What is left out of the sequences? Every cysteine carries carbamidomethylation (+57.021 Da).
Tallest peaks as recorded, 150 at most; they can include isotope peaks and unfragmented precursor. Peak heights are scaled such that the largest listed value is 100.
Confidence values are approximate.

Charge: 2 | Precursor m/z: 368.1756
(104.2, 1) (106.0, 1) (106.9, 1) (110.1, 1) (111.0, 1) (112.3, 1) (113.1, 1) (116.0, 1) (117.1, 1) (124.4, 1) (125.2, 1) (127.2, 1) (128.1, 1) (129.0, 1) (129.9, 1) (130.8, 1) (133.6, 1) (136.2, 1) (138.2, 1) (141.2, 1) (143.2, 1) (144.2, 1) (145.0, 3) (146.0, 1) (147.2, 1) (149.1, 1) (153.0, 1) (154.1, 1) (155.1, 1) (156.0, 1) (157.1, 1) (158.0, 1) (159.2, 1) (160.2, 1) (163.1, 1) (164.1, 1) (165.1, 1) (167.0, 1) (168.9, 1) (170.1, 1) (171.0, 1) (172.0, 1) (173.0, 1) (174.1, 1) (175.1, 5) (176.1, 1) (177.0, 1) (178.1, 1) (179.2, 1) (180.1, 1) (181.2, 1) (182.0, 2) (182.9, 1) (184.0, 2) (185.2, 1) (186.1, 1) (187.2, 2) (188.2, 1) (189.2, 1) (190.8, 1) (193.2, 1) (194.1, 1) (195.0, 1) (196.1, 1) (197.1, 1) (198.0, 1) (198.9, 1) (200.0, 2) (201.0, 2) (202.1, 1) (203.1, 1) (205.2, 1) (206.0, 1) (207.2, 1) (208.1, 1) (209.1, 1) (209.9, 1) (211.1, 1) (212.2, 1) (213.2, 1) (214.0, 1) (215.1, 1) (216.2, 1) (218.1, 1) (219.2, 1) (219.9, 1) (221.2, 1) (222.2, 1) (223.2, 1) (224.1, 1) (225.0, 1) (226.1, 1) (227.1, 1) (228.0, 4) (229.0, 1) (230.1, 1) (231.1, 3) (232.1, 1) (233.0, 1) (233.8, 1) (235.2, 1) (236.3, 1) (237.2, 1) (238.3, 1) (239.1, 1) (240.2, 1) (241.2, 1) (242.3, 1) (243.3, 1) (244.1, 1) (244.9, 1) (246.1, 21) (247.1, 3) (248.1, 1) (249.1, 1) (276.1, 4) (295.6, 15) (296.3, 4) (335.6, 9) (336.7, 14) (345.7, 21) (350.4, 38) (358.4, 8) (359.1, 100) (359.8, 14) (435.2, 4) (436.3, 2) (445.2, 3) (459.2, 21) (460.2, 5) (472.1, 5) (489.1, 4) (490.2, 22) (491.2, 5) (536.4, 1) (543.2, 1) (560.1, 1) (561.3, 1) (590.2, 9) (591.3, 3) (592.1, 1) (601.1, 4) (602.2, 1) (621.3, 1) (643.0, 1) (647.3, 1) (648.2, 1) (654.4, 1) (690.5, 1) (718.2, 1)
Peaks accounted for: 175.1 (y1), 246.1 (y2), 296.3 (y5++), 145.0 (b2), 276.1 (b3), 490.2 (b5), 472.1 (b5-H2O), 359.1 (precursor-H2O++), 491.2 (b5 isotope)
What it could be:
1. SGMN[Deamidated]VAR 0.95
Modifications: deamidation on N4 | Calculated monoisotopic mass: 734.3381 Da | Matched intensity: 41% | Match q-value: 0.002 | Protein: Pyruvate kinase PKM (Pkm, P52480) | Residues: 67-73 | Taxon: Mus musculus

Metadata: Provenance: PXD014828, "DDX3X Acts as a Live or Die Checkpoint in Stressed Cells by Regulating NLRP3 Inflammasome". Organism(s): Mus musculus. Sample conditions: material: bone marrow-derived macrophages; extract: antibody immunoprecipitate, in-gel trypsin/LysC digest. The digestion used trypsin. Instrument = Q Exactive. Fragment masses are of low resolution, good to about 0.5 m/z.